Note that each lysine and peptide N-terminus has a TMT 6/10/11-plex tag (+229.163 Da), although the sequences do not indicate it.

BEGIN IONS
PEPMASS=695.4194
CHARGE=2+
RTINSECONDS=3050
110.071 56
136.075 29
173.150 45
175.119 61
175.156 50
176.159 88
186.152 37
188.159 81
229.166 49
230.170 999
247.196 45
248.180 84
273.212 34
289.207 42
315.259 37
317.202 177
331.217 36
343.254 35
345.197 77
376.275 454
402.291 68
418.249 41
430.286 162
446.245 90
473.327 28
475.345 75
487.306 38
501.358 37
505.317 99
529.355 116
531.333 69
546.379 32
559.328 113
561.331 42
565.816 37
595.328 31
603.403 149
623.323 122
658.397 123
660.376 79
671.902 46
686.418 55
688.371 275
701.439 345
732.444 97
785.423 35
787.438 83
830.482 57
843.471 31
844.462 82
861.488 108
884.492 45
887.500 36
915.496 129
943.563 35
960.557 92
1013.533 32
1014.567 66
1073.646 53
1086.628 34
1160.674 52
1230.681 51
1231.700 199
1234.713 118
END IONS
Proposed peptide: SVIEENIK, likely; alternatively SIVEENIK, long shot
These differ by one swap of neighbours.
Measured neutral mass: 1388.824 Da
Labelled peaks for the first candidate:
376.275 → y1
603.403 → y3
732.444 → y4
861.488 → y5
1073.646 → y7
317.202 → b1
529.355 → b3
658.397 → b4
787.438 → b5
1014.567 → b7
843.471 → y5-18
844.462 → y5-17
289.207 → a1
501.358 → a3
686.418 → prec-18^2
230.170 → whole tag

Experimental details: Organism: Equus caballus. The sample: strain: Warmblood; material: gluteus medius muscle; mixed groups: myofibrillar myopathy and control horses in one TMT10 set; extract: RIPA buffer protein extract, tryptic peptides. Digestion of the proteins employed trypsin. The data come from Q Exactive HF.